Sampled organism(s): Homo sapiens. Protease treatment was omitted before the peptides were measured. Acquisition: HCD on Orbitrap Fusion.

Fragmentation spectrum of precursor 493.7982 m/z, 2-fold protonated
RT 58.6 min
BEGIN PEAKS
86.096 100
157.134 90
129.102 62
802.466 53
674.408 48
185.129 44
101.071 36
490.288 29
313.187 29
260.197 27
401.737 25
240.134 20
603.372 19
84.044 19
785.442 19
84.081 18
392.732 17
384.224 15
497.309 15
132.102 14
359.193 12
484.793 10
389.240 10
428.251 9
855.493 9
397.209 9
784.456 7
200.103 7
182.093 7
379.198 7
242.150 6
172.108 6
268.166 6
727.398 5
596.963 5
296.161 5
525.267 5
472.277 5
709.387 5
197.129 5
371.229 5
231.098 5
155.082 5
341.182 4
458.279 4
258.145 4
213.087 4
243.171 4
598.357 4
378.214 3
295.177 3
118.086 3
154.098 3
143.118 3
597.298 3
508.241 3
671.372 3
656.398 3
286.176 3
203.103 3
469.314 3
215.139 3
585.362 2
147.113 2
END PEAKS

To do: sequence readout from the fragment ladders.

Given a precursor m/z of 493.7982 and a charge of 2+, the neutral mass equals 985.582 Da.

y ladder, read from the C-terminal end, beginning with water plus a proton (19.018):
y1 132.102: +113.084 = L/I
y2 260.197: +128.095 = K
y3 389.240: +129.043 = E
y4 490.288: +101.048 = T
y5 603.372: +113.084 = L/I
y6 674.408: +71.036 = A
y7 802.466: +128.058 = Q
From the end of the y ladder to the whole peptide (MH+): 184.12 = possibly A + L/I

b ions: N-terminus first, starting mass one proton (1.007):
b2 185.129: +184.122 = possibly A + L/I
b3 313.187: +128.058 = Q
b4 384.224: +71.037 = A
b5 497.309: +113.085 = L/I
b6 598.357: +101.048 = T
b7 727.398: +129.041 = E
b8 855.493: +128.095 = K
From the last b ion to the whole peptide (MH+, less water): 113.09 = L/I

So far the sequence reads (184.122 Da)QALTEKL, with masses in place of the unread parts. I and L are not distinguished.

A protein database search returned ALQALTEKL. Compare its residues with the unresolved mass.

- AL: calculated 184.121, observed 184.122
Peptide mass: 985.581 Da (calculated).

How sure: very high, 99%
Interpreted peaks: imm E-H2O (84.044) | imm K-NH3 (84.081) | imm L/I (86.096) | imm Q (101.071) | y1 (132.102) | a2 (157.134) | internal QA-CO (172.108) | b2 (185.129) | internal LT-H2O (197.129) | internal QA (200.103) | internal TE-CO (203.103) | internal TE-H2O (213.087) | internal LT (215.139) | internal TE (231.098) | internal EK-H2O (240.134) | internal LQ (242.150) | y2-NH3 (243.171) | internal EK (258.145) | y2 (260.197) | internal ALT-H2O (268.166) | internal ALT (286.176) | b3-H2O (295.177) | b3-NH3 (296.161) | b3 (313.187) | internal TEK-H2O (341.182) | internal TEK (359.193) | y3-H2O (371.229) | b4 (384.224) | y3 (389.240) | y7-H2O++ (392.732) | y7++ (401.737) | b8++ (428.251) | y8++ (458.279) | a5 (469.314) | y4-H2O (472.277) | prec-H2O++ (484.793) | y4 (490.288) | b5 (497.309) | y5-H2O (585.362) | b6 (598.357) | y5 (603.372) | y6-H2O (656.398) | y6 (674.408) | b7-H2O (709.387) | b7 (727.398) | y7-H2O (784.456) | y7-NH3 (785.442) | y7 (802.466) | b8 (855.493)